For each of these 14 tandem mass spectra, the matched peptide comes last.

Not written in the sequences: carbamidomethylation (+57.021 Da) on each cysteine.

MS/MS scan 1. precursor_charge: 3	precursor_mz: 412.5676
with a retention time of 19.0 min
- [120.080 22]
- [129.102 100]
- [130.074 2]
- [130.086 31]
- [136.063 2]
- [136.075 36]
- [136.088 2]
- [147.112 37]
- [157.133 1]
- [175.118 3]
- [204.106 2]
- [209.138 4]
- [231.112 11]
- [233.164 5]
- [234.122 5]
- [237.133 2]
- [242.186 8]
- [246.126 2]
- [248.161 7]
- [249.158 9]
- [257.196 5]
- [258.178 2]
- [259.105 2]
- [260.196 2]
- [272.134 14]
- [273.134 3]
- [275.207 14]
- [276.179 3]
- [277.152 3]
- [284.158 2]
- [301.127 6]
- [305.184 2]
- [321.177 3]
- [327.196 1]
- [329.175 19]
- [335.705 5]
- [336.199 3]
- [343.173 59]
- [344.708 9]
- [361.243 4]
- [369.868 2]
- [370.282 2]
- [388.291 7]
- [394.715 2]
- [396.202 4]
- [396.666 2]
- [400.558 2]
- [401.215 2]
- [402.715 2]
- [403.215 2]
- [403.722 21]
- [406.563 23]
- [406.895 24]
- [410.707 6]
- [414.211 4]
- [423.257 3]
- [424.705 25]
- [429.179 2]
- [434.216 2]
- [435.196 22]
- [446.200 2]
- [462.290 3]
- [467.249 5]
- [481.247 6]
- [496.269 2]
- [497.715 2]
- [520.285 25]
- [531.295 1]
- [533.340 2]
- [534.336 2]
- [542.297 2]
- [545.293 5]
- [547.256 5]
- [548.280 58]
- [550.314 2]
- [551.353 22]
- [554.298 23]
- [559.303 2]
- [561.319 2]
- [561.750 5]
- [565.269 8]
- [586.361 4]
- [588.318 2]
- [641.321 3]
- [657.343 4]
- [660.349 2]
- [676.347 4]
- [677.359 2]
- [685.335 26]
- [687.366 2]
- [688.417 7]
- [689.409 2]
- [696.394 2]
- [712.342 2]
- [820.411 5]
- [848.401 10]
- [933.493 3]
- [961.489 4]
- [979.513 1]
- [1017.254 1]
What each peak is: 147.112 y1, 275.207 y2, 388.291 y3, 551.353 y4, 276.179 y4^2, 688.417 y5, 344.708 y5^2, 272.134 b2, 435.196 b3, 548.280 b4, 685.335 b5, 343.173 b5^2, 848.401 b6, 424.705 b6^2, 961.489 b7, 481.247 b7^2, 545.293 b8^2, 129.102 y1-H2O, 130.086 y1-NH3, 257.196 y2-H2O, 258.178 y2-NH3, 370.282 y3-H2O, 533.340 y4-H2O, 336.199 y5-NH3^2, 531.295 y8-H2O^2, 520.285 a4, 657.343 a5, 820.411 a6, 933.493 a7, 406.563 parent-H2O^3, 406.895 parent-NH3^3, 242.186 internal IK, 249.158 internal YL-CO, 273.134 internal HY-CO, 277.152 internal YL, 301.127 internal HY, 414.211 internal YLH, 136.075 imm. Y
Peptide call: RDYLHYIKK (99%)

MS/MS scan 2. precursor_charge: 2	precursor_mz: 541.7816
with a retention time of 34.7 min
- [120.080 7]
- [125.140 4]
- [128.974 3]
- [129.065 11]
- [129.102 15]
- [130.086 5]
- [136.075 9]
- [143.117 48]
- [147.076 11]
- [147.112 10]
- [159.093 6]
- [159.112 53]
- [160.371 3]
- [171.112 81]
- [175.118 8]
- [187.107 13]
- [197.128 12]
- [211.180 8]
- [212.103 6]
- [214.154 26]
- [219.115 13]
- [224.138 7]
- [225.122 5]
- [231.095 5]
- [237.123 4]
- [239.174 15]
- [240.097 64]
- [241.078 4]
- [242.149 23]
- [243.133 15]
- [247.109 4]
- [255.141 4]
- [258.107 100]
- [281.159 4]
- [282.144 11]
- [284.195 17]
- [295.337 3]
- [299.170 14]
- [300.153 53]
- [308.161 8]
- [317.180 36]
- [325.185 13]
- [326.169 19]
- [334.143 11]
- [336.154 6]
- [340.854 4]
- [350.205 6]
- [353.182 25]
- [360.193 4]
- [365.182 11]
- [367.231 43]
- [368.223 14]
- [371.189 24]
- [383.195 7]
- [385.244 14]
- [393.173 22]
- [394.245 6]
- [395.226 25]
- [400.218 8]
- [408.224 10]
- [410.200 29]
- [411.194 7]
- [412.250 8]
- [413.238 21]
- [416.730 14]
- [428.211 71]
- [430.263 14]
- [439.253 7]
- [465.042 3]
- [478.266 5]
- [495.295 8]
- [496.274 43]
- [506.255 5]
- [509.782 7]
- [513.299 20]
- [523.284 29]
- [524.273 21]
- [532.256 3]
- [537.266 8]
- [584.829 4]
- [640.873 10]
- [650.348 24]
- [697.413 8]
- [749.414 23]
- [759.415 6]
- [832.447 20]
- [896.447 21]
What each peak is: 147.112 y1, 408.224 y4, 537.266 y5, 650.348 y6, 749.414 y7, 896.447 y8, 187.107 b2, 334.143 b3, 129.102 y1-H2O, 130.086 y1-NH3, 832.447 y8-CH4SO, 159.112 a2, 509.782 parent-CH4SO^2, 120.080 imm. F
Peptide call: SVM(+15.99)VLEGGFK (90%)

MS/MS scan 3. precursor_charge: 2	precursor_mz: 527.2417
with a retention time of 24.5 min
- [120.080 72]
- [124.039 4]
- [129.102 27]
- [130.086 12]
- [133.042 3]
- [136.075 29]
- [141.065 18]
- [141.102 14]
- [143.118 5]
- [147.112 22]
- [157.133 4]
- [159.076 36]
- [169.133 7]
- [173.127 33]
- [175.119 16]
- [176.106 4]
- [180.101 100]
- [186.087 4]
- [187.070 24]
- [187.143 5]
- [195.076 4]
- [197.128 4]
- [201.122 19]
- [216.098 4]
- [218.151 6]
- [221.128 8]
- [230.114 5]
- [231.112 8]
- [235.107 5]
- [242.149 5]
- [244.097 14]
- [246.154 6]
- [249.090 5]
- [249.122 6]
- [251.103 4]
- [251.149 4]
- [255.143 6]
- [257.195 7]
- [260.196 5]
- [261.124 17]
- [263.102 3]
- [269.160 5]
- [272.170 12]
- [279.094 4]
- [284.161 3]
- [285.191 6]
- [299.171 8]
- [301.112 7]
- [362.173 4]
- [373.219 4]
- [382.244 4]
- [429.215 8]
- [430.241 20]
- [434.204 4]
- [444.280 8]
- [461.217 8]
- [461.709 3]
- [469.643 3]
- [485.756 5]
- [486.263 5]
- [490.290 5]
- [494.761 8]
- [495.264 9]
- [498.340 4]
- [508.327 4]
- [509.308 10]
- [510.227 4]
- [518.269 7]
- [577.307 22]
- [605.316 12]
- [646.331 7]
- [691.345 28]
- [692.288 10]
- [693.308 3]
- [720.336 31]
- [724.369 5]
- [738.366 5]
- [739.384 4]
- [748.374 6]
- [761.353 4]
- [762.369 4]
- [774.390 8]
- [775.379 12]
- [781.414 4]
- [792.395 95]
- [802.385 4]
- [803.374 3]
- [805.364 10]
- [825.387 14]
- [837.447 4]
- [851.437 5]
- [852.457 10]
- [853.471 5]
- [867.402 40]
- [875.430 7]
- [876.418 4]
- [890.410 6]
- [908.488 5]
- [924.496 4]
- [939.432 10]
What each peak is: 147.112 y1, 260.196 y2, 490.290 y4, 605.316 y5, 720.336 y6, 867.402 y7, 434.204 y7^2, 187.070 b2, 129.102 y1-H2O, 130.086 y1-NH3, 159.076 a2, 120.080 imm. F
Peptide call: GEFDDETLK (99%)

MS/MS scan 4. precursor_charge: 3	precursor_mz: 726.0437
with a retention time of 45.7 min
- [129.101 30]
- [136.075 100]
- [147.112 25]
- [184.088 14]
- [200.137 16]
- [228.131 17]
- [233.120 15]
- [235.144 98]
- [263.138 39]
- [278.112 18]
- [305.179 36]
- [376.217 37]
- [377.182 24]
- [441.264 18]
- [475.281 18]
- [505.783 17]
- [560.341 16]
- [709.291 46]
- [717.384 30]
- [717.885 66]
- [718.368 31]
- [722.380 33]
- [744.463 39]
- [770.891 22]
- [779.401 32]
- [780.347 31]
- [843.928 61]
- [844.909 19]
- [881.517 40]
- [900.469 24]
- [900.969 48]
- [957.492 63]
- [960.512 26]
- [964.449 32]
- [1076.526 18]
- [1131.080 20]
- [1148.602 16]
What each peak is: 147.112 y1, 475.281 y4, 722.380 y13^2, 779.401 y14^2, 843.928 y15^2, 900.469 y16^2, 957.492 y17^2, 263.138 b2, 377.182 b3, 129.101 y1-H2O, 770.891 y14-NH3^2, 235.144 a2, 200.137 internal NL-CO, 228.131 internal NL, 278.112 internal YN, 136.075 imm. Y, 900.969 y16^2+i
Peptide call: VYNLENGPTEVKDIESQLK (90%)

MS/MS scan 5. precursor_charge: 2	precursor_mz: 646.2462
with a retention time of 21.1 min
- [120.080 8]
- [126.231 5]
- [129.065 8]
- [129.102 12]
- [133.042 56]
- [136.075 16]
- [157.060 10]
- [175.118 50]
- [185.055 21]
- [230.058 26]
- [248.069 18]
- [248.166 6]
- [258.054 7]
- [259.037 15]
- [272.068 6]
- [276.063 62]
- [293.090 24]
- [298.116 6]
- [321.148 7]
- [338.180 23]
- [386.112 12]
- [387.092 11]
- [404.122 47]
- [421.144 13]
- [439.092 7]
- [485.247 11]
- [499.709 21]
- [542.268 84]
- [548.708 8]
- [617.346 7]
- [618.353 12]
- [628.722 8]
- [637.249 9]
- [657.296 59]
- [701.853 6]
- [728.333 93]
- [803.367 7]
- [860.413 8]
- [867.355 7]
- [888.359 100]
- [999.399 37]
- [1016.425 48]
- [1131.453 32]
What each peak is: 175.118 y1, 338.180 y2, 485.247 y3, 542.268 y4, 657.296 y5, 728.333 y6, 888.359 y7, 1016.425 y8, 1131.453 y9, 276.063 b2, 404.122 b3, 999.399 y8-NH3, 499.709 y8-H2O^2, 258.054 b2-H2O, 386.112 b3-H2O, 387.092 b3-NH3, 133.042 a1, 248.069 a2, 120.080 imm. F, 136.075 imm. Y
Peptide call: CDQCADGFYR (99%)

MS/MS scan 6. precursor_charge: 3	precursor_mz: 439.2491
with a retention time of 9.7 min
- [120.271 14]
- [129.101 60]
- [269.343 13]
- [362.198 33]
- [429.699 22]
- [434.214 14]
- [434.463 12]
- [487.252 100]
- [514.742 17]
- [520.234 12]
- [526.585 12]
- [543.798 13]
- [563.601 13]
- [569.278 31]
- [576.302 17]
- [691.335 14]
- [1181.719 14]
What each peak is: 576.302 y5, 691.335 y6, 487.252 y9^2, 543.798 y10^2, 362.198 b7-NH3^2
Peptide call: KTIPGKDQATTR (90%)

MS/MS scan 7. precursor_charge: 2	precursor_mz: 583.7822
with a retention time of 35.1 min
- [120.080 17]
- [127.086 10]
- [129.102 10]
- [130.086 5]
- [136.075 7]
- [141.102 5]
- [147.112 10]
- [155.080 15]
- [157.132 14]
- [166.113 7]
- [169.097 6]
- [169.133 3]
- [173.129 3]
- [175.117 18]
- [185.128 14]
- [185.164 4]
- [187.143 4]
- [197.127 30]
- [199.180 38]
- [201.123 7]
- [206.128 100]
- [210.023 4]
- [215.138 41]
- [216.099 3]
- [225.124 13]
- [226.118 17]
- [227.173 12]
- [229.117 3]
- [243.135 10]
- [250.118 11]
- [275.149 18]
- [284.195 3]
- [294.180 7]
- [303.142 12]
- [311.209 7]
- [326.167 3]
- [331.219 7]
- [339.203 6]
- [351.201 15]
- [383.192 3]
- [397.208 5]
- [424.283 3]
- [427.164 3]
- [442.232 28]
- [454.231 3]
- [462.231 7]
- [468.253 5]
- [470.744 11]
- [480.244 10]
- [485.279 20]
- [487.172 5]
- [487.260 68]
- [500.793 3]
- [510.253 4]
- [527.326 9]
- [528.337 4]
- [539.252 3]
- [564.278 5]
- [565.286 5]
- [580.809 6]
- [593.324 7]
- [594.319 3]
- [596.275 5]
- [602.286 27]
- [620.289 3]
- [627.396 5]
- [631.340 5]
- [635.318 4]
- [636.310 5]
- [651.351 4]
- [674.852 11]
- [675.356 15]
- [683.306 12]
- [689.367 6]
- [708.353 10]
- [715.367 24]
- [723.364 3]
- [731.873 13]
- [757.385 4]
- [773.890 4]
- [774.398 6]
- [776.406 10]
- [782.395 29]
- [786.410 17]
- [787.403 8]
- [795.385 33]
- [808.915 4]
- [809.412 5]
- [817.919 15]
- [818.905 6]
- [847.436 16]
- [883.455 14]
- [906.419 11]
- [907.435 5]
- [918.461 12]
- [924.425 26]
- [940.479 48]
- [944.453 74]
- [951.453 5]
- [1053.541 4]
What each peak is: 147.112 y1, 294.180 y2, 351.201 y3, 480.244 y4, 593.324 y5, 708.353 y6, 795.385 y7, 924.425 y8, 243.135 b2, 129.102 y1-H2O, 130.086 y1-NH3, 462.231 y4-H2O, 906.419 y8-H2O, 510.253 y9-H2O^2, 225.124 b2-H2O, 215.138 a2, 120.080 imm. F
Peptide call: ELESDIEGFK (99%)

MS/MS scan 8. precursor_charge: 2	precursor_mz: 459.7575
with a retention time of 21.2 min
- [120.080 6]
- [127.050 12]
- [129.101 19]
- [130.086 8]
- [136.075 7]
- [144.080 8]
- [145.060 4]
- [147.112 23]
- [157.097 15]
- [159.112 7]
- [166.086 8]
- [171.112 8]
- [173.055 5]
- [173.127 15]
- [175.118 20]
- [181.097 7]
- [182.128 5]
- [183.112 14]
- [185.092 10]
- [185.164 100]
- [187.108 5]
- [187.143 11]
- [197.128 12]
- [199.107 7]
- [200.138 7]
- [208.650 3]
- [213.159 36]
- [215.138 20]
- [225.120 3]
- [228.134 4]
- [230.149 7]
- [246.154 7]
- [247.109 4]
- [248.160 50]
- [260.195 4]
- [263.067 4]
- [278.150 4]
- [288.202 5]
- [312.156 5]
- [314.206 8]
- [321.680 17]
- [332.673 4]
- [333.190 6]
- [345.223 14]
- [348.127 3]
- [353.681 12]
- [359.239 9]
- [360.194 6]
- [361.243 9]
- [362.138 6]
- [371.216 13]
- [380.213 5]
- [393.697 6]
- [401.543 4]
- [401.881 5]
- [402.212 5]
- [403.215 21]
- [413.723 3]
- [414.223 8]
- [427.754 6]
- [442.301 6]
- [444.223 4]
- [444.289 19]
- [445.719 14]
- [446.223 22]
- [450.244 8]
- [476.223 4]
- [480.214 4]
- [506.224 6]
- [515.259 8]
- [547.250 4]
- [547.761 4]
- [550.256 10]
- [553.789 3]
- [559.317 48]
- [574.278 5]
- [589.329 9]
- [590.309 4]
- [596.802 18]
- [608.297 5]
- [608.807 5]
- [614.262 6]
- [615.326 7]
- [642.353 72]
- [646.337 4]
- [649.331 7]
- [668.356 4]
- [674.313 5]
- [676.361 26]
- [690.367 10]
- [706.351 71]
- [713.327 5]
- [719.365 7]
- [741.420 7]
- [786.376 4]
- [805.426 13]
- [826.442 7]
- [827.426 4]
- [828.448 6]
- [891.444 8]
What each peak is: 175.118 y1, 246.154 y2, 345.223 y3, 444.289 y4, 559.317 y5, 706.351 y6, 353.681 y6^2, 805.426 y7, 403.215 y7^2, 213.159 b2, 360.194 b3, 642.353 y6-CH4SO, 321.680 y6-CH4SO^2, 741.420 y7-CH4SO, 371.216 y7-CH4SO^2, 185.164 a2, 427.754 parent-CH4SO^2, 362.138 internal VM(+15.99)D
Peptide call: LVM(+15.99)DVVAR (99%)

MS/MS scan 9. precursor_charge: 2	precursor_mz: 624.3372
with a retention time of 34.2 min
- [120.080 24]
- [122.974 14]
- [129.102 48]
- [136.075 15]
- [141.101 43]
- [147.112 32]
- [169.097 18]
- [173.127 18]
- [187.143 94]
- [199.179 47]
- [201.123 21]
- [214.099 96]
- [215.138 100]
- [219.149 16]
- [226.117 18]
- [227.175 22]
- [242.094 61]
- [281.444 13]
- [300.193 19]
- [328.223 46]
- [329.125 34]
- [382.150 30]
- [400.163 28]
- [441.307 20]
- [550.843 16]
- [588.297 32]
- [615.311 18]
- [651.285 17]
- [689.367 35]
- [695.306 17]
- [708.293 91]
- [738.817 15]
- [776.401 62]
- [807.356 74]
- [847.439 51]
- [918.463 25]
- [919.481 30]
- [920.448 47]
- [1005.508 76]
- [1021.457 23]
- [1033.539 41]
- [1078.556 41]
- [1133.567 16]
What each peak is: 147.112 y1, 651.285 y6, 708.293 y7, 807.356 y8, 920.448 y9, 1033.539 y10, 215.138 b2, 328.223 b3, 441.307 b4, 129.102 y1-H2O, 187.143 a2
Peptide call: TIIIVGETGCGK (99%)

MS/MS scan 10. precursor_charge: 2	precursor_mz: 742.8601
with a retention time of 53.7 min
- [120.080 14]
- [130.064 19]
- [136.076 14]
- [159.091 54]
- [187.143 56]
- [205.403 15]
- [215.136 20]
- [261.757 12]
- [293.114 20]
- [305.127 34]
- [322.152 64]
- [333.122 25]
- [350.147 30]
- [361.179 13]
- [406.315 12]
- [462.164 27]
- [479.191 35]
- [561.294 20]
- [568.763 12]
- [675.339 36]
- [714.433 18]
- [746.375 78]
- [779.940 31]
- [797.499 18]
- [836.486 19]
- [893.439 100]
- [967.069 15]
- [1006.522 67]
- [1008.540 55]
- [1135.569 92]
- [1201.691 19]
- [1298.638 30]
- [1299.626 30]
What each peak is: 361.179 y3, 561.294 y5, 675.339 y6, 746.375 y7, 893.439 y8, 1006.522 y9, 1135.569 y10, 1298.638 y11, 350.147 b2, 479.191 b3, 322.152 a2, 120.080 imm. F, 136.076 imm. Y, 159.091 imm. W
Peptide call: WYELFANSLEGR (99%)

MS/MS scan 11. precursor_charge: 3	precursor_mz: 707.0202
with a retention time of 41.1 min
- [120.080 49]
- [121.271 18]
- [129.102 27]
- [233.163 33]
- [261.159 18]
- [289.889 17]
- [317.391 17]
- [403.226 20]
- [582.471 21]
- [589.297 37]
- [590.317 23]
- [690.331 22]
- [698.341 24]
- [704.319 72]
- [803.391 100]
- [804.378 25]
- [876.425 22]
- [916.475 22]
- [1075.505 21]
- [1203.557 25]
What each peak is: 403.226 y3, 589.297 y5, 704.319 y6, 803.391 y7, 916.475 y8, 261.159 b2, 876.425 b7, 1075.505 b9, 1203.557 b10, 233.163 a2, 120.080 imm. F
Peptide call: LFVYHESQAQIVDADLDR (90%)

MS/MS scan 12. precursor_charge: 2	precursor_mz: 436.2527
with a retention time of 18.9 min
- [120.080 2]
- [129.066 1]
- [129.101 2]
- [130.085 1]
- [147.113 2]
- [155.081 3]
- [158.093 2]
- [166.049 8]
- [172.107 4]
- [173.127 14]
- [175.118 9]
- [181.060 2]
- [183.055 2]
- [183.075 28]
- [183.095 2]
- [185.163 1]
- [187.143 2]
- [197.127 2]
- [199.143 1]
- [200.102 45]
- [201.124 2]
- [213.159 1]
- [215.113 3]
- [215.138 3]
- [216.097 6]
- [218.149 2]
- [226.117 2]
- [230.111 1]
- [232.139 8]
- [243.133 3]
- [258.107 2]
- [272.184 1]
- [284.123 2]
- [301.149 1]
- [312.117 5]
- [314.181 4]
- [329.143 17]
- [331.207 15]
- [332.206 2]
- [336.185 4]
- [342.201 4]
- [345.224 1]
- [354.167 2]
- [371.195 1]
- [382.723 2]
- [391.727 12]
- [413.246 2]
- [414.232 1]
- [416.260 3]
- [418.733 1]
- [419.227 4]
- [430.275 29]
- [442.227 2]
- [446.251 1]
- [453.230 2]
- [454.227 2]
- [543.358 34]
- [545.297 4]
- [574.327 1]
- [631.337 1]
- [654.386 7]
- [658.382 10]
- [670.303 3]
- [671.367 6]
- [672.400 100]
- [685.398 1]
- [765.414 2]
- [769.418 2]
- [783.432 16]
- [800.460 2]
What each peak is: 175.118 y1, 232.139 y2, 331.207 y3, 430.275 y4, 543.358 y5, 272.184 y5^2, 672.400 y6, 800.460 y7, 200.102 b2, 329.143 b3, 442.227 b4, 158.093 y1-NH3, 215.113 y2-NH3, 314.181 y3-NH3, 413.246 y4-NH3, 654.386 y6-H2O, 783.432 y7-NH3, 391.727 y7-H2O^2, 183.075 b2-NH3, 312.117 b3-NH3, 172.107 a2, 301.149 a3, 414.232 a4, 185.163 internal IV-CO, 199.143 internal VV, 213.159 internal IV, 215.138 internal EI-CO, 230.111 internal QE-CO, 243.133 internal EI, 258.107 internal QE, 342.201 internal EIV
Peptide call: AQEIVVGR (99%)

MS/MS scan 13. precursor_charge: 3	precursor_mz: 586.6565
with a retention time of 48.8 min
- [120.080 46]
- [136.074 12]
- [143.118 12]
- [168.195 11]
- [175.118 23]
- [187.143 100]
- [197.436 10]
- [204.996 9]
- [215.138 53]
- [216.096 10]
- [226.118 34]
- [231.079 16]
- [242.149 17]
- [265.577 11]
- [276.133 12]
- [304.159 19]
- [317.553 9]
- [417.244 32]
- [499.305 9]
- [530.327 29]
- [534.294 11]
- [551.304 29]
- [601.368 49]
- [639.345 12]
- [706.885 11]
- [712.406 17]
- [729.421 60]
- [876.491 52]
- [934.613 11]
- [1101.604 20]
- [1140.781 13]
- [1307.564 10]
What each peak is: 175.118 y1, 304.159 y2, 417.244 y3, 530.327 y4, 601.368 y5, 729.421 y6, 876.491 y7, 1101.604 y9, 551.304 y9^2, 215.138 b2, 639.345 b6-H2O, 187.143 a2, 216.096 internal QS, 226.118 internal PQ, 242.149 internal IQ, 276.133 internal QF, 120.080 imm. F
Peptide call: TIIQSNPQFQALIER (99%)

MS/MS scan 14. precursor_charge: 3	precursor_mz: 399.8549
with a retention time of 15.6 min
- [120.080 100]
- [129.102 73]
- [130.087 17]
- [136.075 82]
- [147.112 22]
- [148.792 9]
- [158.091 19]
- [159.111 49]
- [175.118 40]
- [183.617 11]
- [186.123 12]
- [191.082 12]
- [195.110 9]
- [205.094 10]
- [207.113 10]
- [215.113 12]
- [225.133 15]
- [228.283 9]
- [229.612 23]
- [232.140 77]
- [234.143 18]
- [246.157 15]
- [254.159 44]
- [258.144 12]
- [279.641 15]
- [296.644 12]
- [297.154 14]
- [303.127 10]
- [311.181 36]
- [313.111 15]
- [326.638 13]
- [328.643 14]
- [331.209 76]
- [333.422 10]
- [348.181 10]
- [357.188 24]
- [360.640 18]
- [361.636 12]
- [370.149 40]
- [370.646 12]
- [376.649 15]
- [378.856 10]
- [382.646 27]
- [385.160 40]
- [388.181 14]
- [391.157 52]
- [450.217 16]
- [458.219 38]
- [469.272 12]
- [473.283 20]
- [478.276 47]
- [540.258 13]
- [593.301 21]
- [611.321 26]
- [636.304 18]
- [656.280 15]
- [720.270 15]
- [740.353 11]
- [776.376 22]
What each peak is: 175.118 y1, 232.140 y2, 331.209 y3, 478.276 y4, 593.301 y5, 297.154 y5^2, 740.353 y6, 254.159 b2, 311.181 b3, 458.219 b4, 229.612 b4^2, 303.127 b5^2, 720.270 b6, 360.640 b6^2, 158.091 y1-NH3, 215.113 y2-NH3, 656.280 b6-CH4SO, 120.080 imm. F
Peptide call: RPGM(+15.99)M(+15.99)DFVGR (99%)

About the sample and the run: Sample organism: Caenorhabditis elegans. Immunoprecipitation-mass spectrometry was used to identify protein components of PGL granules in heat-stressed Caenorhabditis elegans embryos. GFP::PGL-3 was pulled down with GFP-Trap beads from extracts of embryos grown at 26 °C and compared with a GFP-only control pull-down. Experimental condition: material: embryos; treatment: heat stress (26 °C); extract: GFP-Trap immunoprecipitation. The proteins underwent trypsin digestion. The instrument in this experiment was Orbitrap Exploris 480; ions were fragmented by HCD.